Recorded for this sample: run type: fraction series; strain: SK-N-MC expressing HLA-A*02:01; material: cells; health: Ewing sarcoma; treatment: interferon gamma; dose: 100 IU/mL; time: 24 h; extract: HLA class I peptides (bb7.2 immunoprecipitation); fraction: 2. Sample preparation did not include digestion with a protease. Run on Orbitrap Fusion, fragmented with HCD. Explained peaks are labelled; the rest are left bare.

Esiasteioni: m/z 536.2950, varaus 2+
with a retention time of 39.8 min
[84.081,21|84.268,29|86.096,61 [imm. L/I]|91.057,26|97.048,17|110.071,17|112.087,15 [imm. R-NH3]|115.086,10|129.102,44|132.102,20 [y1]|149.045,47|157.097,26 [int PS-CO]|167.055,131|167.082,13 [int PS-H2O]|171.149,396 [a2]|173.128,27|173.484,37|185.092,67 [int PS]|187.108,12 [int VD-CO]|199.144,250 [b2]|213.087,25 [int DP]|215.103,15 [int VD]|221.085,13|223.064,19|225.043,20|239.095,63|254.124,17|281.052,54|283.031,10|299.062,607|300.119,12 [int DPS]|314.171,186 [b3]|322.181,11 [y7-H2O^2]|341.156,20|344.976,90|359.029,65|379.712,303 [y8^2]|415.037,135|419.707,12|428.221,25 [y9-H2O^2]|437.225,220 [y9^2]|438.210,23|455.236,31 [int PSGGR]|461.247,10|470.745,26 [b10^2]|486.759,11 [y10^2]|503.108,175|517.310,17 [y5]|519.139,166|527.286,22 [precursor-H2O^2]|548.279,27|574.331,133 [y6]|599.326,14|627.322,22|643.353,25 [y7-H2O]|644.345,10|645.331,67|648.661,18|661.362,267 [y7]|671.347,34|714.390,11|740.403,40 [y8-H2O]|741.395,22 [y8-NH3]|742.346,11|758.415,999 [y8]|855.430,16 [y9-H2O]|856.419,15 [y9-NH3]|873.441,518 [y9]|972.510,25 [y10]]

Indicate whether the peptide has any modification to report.
Nope.

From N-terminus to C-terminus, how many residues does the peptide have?
Residue count: 11.

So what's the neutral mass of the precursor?
It comes to 1070.575 Da, via (m/z − 1.00728) × 2.

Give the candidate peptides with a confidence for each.
VVDPSGGRATL
Conf.: confident, 99%

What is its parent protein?
WAS protein family homolog 2 (WASH2P, Q6VEQ5), residues 355 to 365 (other genes whose proteins hold it: 1).

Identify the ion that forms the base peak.
The peak at m/z 758.415 comes from y8, that is, the last 8 residues (PSGGRATL), charge 1+.